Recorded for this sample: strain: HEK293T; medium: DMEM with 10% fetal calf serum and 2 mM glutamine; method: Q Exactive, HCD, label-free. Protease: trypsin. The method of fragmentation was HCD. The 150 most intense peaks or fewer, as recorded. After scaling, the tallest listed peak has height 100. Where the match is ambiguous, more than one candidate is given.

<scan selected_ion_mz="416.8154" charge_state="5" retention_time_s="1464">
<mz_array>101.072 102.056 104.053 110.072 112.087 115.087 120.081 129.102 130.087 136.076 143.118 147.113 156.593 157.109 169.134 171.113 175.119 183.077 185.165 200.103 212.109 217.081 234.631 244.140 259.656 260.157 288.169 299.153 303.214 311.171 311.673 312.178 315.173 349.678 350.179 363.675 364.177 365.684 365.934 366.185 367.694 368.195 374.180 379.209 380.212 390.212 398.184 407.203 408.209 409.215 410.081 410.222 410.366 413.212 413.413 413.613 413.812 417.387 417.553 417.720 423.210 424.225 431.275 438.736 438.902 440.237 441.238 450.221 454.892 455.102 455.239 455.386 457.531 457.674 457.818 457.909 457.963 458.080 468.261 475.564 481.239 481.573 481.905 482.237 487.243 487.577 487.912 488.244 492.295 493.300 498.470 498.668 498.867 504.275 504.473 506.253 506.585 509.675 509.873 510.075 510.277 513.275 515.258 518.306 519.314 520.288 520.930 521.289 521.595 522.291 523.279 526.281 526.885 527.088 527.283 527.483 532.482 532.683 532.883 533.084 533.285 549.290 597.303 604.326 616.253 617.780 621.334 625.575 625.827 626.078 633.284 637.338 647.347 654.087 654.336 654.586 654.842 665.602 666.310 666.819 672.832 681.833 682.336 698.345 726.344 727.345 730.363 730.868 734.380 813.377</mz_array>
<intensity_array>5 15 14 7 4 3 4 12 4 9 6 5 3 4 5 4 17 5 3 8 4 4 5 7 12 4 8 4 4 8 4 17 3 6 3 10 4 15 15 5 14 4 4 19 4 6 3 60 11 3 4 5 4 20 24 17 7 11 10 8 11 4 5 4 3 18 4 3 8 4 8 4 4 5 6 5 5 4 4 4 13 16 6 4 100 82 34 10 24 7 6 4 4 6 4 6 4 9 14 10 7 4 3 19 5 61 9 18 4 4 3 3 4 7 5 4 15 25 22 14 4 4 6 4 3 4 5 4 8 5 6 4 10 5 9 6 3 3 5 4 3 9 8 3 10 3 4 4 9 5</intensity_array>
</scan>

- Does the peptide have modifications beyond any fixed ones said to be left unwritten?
  No modification to report.

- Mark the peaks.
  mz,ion
147.113,y1
303.214,y2
431.275,y3
518.306,y4
259.656,y4^2+
647.347,y5
734.380,y6
367.694,y6^2+
681.833,y11^2+
454.892,y11^3+
730.363,y12^2+
487.243,y12^3+
520.930,y13^3+
244.140,b2
407.203,b3
520.288,b4
621.334,b5
311.171,b5^2+
129.102,y1-18
130.087,y1-17
315.173,y5-18^2+
423.210,y7-18^2+
672.832,y11-18^2+
379.209,a3
492.295,a4
413.212,p-18^5+
413.413,p-17^5+
217.081,int ES
468.261,int PVRD
597.303,int PVRDE
726.344,int PVRDEE
101.072,Imm-Q
102.056,Imm-E
112.087,Imm-R-17
136.076,Imm-Y
260.157,y4^2+ iso1
311.673,b5^2+ iso1
368.195,y6^2+ iso1
380.212,a3 iso1
408.209,b3 iso1
409.215,b3 iso2
413.613,p-17^5+ iso1
413.812,p-17^5+ iso2
487.577,y12^3+ iso1
487.912,y12^3+ iso2
488.244,y12^3+ iso3
493.300,a4 iso1
519.314,y4 iso1
521.289,b4 iso1
522.291,b4 iso2
682.336,y11^2+ iso1
727.345,int PVRDEE iso1
730.868,y12^2+ iso1

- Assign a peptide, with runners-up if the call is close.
  RSYLTPVRDEESESQRK
Certainty: 0.99
Alternatives: none close